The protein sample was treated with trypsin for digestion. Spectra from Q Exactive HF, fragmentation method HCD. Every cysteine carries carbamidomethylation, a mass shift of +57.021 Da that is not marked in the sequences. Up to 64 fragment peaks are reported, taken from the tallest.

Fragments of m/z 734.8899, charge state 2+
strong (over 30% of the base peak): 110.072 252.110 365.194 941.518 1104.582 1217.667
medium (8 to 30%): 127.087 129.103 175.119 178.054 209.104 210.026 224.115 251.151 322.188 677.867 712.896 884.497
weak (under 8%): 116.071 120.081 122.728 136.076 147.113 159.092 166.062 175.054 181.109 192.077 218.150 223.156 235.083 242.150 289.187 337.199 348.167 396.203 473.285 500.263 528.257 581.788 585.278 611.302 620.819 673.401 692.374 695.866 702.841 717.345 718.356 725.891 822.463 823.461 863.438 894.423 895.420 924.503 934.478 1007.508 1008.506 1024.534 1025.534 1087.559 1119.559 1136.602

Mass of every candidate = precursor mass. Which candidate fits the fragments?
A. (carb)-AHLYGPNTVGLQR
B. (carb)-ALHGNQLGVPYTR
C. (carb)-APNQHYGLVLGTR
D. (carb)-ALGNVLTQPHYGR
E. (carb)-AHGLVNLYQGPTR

A
Looking at matched b and y ions, we get 12 for A, 5 for B, 3 for C, 2 for D and 4 for E.

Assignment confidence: probable, 85%
Fragment matches: b2 at 252.110 | y10 at 1104.582 | y9 at 941.518 | Imm-H at 110.072 | b3 at 365.194 | y11 at 1217.667 | y8 at 884.497 | y1 at 175.119 | int HL at 251.151 | y12²⁺ at 677.867 | a2 at 224.115 | b4 at 528.257 | int HL-CO at 223.156 | Imm-Y at 136.076 | y4 at 473.285 | y10-NH3 at 1087.559 | b5 at 585.278 | int LQ at 242.150 | y6 at 673.401 | a4 at 500.263